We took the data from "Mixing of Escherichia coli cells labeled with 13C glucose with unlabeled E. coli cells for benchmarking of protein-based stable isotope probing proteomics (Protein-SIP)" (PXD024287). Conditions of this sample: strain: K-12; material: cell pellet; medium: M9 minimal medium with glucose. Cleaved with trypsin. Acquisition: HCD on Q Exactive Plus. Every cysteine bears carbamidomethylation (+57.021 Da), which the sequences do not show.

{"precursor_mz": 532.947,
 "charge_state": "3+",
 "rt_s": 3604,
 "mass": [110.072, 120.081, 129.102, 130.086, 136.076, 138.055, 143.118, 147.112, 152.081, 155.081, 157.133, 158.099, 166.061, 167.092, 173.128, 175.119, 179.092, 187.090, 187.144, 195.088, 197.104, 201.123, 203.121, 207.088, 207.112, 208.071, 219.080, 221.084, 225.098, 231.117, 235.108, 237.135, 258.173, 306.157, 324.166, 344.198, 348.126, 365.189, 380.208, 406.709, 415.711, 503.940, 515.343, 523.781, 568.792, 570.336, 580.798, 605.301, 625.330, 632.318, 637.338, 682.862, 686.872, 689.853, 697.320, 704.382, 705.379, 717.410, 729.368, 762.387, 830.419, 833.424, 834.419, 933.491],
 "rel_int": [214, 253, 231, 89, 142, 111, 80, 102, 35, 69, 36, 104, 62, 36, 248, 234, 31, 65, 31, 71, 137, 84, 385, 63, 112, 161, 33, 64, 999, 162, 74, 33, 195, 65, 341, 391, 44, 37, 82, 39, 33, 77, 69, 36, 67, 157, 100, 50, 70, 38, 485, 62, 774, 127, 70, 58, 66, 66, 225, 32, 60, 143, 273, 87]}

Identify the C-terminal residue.
Arginine, written R.

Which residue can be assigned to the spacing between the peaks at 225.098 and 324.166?
The gap equals 99.068 and corresponds to valine (V), which has a residue mass of 99.068.

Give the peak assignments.
| m/z | ion |
|---|---|
| 175.119 | y1 +R |
| 515.343 | y4 +ALR |
| 258.173 | y4^2 |
| 344.198 | y6^2 +GD |
| 523.781 | y9^2 +MLD |
| 580.798 | y10^2 +N |
| 637.338 | y11^2 +I |
| 686.872 | y12^2 +V |
| 503.940 | y13^3 +H |
| 225.098 | b2 +SH |
| 324.166 | b3 +V |
| 207.088 | b2-H2O |
| 306.157 | b3-H2O |
| 197.104 | a2 |
| 237.135 | int(HV) |
| 110.072 | imm H |

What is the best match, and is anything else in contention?
SHVINMLDGDALRR, very strong